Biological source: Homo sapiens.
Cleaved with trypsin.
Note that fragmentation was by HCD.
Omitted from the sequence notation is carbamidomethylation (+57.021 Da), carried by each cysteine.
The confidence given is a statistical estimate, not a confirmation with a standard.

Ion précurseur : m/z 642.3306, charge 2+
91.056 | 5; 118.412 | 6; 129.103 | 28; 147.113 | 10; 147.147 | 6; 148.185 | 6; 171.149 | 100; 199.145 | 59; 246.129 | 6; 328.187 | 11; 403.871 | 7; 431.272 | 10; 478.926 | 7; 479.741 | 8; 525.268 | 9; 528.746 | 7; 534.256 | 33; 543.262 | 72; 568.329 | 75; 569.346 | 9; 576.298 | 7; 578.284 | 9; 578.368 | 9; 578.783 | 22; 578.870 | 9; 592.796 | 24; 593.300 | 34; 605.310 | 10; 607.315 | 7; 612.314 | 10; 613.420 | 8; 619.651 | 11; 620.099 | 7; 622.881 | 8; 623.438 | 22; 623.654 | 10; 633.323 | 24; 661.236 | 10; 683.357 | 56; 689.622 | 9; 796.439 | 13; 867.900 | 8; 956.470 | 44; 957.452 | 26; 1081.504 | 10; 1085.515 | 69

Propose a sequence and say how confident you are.
VVECLDHARGK - 99%

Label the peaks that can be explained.
129.10 (y1-H2O) | 147.11 (y1) | 171.15 (a2) | 199.15 (b2) | 328.19 (b3) | 431.27 (y4) | 534.26 (y9-H2O++) | 543.26 (y9++) | 568.33 (y5) | 592.80 (y10++) | 593.30 (y10++ isotope) | 633.32 (prec-H2O++) | 683.36 (y6) | 796.44 (y7) | 956.47 (y8) | 1085.52 (y9)

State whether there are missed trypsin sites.
Missed after R9; count 1.

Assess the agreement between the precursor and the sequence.
The calculated m/z comes out at 642.3299, for an error of +1.1 ppm.

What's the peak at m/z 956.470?
m/z 956.470 = y8; the last 8 residues (CLDHARGK), charge 1+.

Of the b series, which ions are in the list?
b2 and b3.